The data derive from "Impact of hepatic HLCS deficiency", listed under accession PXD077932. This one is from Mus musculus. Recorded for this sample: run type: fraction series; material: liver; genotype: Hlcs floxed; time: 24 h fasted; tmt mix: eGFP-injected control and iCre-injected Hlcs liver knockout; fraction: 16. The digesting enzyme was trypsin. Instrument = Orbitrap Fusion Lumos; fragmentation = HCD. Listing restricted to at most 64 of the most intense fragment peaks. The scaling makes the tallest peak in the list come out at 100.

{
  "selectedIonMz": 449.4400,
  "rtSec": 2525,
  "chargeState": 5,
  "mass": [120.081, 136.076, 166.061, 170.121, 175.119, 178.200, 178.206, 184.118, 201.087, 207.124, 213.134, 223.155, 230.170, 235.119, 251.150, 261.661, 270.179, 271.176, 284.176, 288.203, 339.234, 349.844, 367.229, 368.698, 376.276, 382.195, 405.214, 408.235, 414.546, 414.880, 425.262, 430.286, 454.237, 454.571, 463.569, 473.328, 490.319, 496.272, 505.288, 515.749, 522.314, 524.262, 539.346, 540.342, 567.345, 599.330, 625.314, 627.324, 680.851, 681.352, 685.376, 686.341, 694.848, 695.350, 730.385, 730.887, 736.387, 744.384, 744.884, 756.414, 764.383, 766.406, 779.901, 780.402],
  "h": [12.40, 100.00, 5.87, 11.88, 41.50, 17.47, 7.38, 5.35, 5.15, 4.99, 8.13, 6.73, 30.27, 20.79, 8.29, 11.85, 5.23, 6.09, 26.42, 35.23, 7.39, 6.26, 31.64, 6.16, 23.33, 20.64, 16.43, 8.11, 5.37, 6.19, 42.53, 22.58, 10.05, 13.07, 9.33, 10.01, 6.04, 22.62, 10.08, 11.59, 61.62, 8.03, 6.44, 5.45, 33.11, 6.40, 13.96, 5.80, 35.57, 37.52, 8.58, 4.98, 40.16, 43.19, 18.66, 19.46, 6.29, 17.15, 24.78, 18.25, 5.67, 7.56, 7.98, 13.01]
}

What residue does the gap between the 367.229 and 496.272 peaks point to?
A residue mass of 129.043, that of glutamate (E), matches the observed gap of 129.043.

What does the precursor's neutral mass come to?
Take the m/z, subtract 1.00728, multiply what remains by 5, and you get 2242.164 Da.

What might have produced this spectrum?
(tmt)-HEEHERPPFVAYPHLR, probability 0.99

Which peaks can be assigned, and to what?
120.081  imm F
136.076  imm Y
175.119  y_1
184.118  b_1²⁺
207.124  internal PH-CO
213.134  y_3²⁺
223.155  internal HL-CO
230.170  intact tag
235.119  internal PH
251.150  internal HL
261.661  y_4²⁺
271.176  y_2-NH3
288.203  y_2
339.234  a_1
349.844  b_6³⁺
367.229  b_1
382.195  b_7³⁺
408.235  y_3-NH3
414.546  b_8³⁺
414.880  b_8³⁺+i
425.262  y_3
463.569  b_9³⁺
496.272  b_2
505.288  y_4-NH3
515.749  b_6-NH3²⁺
522.314  y_4
524.262  b_6²⁺
625.314  b_3
685.376  y_5
686.341  b_9-NH3²⁺
694.848  b_9²⁺
695.350  b_9²⁺+i
744.384  b_10²⁺
744.884  b_10²⁺+i
756.414  y_6
779.901  b_11²⁺
780.402  b_11²⁺+i

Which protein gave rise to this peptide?
Cytochrome c oxidase subunit 6A1, mitochondrial (Cox6a1, P43024), residues 65 to 80.

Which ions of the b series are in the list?
b1, b2, b3, b6, b7, b8, b9, b10 and b11.